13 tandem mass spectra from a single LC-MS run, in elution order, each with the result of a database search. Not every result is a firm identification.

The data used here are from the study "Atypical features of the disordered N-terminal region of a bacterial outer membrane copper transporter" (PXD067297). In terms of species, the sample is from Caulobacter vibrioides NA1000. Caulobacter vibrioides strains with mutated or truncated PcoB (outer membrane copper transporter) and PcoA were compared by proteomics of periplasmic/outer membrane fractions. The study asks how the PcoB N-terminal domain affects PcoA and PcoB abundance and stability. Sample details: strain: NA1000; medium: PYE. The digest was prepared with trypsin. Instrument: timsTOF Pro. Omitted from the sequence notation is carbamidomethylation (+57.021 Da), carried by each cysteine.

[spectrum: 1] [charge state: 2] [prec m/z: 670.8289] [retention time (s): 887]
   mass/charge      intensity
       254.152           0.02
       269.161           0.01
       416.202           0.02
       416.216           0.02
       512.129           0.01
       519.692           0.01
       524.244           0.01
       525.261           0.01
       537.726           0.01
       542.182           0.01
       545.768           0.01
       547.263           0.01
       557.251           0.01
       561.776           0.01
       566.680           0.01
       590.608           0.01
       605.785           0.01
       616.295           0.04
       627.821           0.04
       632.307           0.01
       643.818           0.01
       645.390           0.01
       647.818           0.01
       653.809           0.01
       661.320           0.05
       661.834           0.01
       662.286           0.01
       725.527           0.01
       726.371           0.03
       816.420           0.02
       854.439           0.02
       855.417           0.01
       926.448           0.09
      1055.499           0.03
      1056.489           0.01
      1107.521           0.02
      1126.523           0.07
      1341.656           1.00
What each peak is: none
Shortlist: not identified

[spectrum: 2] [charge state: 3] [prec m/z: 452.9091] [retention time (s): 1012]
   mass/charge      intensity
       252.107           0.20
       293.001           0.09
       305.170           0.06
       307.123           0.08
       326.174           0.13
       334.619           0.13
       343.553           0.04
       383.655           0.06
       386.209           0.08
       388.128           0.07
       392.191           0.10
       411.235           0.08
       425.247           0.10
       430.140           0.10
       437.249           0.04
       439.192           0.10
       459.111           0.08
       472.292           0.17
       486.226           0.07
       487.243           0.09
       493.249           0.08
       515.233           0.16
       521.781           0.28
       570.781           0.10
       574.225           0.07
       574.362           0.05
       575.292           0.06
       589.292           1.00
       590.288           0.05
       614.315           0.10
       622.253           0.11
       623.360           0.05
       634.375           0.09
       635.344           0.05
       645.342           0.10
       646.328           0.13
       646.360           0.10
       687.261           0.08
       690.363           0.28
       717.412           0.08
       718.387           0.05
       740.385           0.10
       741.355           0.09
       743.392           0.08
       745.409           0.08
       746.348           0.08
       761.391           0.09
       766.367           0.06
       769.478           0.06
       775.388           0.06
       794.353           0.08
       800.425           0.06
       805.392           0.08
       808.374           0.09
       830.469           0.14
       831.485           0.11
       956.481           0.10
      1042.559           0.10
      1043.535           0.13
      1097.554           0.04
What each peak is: none
Shortlist: no reliable match

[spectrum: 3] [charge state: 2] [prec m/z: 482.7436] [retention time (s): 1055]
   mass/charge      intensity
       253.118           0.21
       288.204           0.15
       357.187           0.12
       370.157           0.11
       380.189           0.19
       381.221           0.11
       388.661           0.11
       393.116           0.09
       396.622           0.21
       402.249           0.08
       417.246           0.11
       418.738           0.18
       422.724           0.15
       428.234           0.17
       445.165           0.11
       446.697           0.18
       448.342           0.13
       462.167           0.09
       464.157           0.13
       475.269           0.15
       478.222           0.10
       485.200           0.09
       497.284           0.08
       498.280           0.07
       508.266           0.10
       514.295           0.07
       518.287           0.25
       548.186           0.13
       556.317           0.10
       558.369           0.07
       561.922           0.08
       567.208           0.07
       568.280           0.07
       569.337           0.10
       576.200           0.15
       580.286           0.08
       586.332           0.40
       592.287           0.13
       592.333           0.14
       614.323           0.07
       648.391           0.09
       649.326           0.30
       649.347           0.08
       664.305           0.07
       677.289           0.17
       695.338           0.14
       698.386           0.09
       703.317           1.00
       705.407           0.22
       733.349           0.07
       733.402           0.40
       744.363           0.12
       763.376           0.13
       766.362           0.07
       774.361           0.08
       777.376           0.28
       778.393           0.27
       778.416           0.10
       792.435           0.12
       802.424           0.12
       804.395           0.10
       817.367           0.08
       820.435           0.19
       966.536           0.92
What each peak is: none
Shortlist: none found

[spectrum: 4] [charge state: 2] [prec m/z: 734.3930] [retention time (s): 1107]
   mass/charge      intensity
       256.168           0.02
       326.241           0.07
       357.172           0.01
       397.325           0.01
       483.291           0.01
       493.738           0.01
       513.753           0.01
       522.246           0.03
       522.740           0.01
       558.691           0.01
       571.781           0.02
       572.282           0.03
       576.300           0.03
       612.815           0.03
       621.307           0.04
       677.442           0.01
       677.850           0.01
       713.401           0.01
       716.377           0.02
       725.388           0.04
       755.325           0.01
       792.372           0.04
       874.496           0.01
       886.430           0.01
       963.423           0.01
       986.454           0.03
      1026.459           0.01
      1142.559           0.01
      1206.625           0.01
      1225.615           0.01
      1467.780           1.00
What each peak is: none
Shortlist: no reliable match

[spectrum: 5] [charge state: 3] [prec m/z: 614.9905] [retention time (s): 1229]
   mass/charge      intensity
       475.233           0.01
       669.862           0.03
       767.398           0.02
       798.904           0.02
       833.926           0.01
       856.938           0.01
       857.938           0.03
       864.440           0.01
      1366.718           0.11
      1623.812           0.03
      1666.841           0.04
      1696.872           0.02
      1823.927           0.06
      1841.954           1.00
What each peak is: none
Shortlist: none found

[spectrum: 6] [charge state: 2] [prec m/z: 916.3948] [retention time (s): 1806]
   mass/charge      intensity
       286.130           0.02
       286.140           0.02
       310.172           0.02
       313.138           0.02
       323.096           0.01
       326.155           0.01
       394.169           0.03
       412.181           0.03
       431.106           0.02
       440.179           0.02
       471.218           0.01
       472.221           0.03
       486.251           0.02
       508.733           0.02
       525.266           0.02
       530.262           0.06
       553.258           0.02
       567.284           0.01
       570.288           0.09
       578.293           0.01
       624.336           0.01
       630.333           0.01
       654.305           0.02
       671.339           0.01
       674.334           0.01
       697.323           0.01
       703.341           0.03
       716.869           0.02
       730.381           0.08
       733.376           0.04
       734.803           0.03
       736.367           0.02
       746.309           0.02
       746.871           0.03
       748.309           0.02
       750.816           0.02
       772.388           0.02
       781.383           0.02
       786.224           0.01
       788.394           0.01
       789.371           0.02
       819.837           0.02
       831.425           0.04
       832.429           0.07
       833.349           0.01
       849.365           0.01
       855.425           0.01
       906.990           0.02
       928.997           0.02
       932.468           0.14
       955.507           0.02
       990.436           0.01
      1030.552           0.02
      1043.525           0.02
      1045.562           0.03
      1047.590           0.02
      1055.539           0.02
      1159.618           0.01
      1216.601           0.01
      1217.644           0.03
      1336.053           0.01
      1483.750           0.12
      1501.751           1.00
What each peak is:
mz,ion
990.436,y8
471.218,b3
Shortlist: {"HFWQQDDPQSSWDR": "35%"}

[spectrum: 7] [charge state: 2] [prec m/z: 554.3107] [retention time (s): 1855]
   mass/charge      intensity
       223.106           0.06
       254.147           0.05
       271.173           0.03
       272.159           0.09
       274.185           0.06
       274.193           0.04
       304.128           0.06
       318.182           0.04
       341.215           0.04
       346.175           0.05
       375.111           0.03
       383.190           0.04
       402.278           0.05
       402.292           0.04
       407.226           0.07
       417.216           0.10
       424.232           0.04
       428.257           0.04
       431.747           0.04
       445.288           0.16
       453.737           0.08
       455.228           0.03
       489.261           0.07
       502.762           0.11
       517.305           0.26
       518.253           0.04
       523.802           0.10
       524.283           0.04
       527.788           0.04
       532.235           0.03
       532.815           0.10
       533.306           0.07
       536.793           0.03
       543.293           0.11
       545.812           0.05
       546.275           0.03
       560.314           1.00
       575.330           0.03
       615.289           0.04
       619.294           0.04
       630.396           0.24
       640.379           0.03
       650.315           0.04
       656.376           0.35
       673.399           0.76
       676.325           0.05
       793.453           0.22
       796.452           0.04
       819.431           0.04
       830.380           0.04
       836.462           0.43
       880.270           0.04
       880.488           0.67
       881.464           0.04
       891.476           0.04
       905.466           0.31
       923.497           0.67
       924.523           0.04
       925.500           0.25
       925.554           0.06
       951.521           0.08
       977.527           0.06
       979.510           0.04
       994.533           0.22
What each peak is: none
Shortlist: unassigned

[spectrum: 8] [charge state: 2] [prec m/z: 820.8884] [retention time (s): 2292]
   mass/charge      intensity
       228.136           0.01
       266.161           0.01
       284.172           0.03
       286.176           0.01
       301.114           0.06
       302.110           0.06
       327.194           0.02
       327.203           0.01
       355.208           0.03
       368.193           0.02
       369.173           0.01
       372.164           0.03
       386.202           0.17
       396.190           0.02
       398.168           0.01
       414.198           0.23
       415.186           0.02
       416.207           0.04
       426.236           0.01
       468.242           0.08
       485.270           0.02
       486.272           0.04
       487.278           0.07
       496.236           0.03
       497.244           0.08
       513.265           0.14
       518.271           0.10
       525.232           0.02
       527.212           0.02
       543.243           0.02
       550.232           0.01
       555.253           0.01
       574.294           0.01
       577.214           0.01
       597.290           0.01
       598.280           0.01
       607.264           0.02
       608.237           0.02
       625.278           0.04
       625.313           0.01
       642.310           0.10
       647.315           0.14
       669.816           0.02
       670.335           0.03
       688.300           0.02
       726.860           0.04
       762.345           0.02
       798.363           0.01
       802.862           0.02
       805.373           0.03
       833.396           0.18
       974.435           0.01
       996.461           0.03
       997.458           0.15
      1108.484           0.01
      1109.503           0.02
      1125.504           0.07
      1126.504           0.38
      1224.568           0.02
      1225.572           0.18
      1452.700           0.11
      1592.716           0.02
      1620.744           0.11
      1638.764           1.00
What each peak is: none
Shortlist: unassigned
Part of the spectrum fits: GENLVEYWEYAHK, 2+, precursor 819.38. Ions: y2 284.172, b3 301.114, y3 355.208, b4 414.198, b5 513.265, y4 518.271, b6 642.310, y5 647.315, b7 805.373, y6 833.396, y7 996.461, y8 1125.504, y9 1224.568

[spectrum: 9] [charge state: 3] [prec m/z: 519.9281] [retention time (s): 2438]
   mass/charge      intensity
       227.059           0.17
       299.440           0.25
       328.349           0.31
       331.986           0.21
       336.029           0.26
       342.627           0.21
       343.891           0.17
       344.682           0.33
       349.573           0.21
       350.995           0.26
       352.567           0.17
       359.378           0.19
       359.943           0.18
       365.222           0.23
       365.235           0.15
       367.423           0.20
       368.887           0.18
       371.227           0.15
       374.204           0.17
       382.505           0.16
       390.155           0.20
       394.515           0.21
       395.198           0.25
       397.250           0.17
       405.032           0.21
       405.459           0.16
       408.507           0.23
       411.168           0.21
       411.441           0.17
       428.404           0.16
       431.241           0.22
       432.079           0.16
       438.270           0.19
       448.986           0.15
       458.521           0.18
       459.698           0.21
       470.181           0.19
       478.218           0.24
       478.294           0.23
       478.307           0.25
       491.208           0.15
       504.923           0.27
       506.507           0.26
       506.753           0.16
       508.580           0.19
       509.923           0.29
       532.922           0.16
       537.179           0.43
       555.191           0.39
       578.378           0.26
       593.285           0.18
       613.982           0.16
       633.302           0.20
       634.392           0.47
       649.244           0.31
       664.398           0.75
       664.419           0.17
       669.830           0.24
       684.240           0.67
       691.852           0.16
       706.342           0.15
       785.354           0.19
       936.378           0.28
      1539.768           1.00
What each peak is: none
Shortlist: not identified

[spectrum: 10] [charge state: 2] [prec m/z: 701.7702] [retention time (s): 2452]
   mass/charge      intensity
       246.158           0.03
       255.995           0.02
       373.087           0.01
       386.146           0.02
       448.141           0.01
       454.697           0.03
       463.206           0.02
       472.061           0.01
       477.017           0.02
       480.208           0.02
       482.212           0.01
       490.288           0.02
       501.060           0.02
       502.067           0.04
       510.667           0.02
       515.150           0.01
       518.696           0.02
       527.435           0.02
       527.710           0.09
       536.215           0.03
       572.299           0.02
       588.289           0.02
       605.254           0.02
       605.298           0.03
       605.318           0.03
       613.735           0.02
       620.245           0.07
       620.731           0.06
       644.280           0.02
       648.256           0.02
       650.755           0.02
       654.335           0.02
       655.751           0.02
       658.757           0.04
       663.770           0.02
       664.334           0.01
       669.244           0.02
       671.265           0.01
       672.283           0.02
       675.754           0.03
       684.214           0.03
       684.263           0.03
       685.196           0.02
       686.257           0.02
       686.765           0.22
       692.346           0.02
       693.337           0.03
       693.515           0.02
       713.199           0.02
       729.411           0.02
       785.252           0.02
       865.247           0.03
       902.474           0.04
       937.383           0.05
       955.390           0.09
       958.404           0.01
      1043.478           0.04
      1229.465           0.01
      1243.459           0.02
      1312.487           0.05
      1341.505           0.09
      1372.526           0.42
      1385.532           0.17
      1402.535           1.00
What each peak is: none
Shortlist: none found

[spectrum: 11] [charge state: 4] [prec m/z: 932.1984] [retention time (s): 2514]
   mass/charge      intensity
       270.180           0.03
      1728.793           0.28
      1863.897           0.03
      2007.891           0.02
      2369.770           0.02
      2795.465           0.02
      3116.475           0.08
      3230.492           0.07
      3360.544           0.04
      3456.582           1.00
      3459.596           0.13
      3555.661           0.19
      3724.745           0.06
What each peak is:
mz,ion
3456.582,y30
1728.793,y30²⁺
3555.661,y31
3230.492,y28
270.180,b3
2007.891,y16
Shortlist: {"GIVPEDPTLRPASEAGQFEPEVEEEEEDFRAPR": "60%"}

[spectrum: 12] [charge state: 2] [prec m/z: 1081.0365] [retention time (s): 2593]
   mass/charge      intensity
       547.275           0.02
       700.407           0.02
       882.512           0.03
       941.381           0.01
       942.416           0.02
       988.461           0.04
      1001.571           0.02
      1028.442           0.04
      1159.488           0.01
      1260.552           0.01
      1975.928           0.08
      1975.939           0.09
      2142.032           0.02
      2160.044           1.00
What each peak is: none
Shortlist: unknown
Part of the spectrum fits: ALPVAFTSLTMSPHCGDEVK, 2+, precursor 1080.53. Ions: y5 547.275, b7 700.407, b10 1001.571, y9 1028.442, y10 1159.488, y18 1975.928

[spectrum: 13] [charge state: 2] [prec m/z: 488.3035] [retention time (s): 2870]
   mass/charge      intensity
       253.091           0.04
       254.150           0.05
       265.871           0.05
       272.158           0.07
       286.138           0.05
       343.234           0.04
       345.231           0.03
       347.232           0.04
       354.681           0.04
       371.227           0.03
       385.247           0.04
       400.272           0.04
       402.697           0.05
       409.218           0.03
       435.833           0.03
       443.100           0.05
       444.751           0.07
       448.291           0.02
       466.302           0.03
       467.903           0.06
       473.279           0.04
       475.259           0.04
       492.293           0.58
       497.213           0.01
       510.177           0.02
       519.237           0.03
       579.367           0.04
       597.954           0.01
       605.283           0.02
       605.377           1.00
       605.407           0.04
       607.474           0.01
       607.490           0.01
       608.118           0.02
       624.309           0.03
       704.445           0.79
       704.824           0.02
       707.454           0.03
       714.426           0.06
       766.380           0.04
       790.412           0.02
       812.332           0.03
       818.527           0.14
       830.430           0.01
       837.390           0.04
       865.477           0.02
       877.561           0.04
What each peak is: none
Shortlist: not identified